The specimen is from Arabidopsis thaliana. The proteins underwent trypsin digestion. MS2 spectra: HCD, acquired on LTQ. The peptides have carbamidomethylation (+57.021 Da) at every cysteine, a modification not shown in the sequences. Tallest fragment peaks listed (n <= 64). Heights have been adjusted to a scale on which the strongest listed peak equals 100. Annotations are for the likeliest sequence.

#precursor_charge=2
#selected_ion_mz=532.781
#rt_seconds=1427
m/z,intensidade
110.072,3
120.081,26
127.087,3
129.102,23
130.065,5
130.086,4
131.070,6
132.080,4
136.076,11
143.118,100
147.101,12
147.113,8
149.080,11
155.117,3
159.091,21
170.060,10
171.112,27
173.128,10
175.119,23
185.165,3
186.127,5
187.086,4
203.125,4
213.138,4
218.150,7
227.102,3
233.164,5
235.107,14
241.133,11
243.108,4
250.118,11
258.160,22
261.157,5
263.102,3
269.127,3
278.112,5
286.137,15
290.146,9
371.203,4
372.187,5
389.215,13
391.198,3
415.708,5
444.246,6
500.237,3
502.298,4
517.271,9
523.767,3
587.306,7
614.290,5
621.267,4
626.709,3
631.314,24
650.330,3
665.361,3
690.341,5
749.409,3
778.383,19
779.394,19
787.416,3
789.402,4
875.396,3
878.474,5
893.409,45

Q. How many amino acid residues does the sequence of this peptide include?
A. Residues: 8.

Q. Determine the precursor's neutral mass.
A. The value is 1063.547 Da, the product of (m/z − 1.00728) and 2.

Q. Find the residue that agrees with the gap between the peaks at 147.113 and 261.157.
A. A gap of 114.044 fits asparagine (N), residue mass 114.043.

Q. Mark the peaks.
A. 147.113 -> y1 +K, 261.157 -> y2 +N, 389.215 -> y3 +Q, 502.298 -> y4 +I, 665.361 -> y5 +Y, 878.474 -> y7 +VN, 129.102 -> y1-H2O, 130.086 -> y1-NH3, 371.203 -> y3-H2O, 372.187 -> y3-NH3, 258.160 -> a2, 136.076 -> imm. Y, 159.091 -> imm. W

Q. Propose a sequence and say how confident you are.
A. WVNYIQNK - 99%
Probably co-isolated: GIDFNQVDR (2+), giving 171.112 -> b2, 175.119 -> y1, 286.137 -> b3, 290.146 -> y2, 517.271 -> y4, 631.314 -> y5, 778.383 -> y6, 893.409 -> y7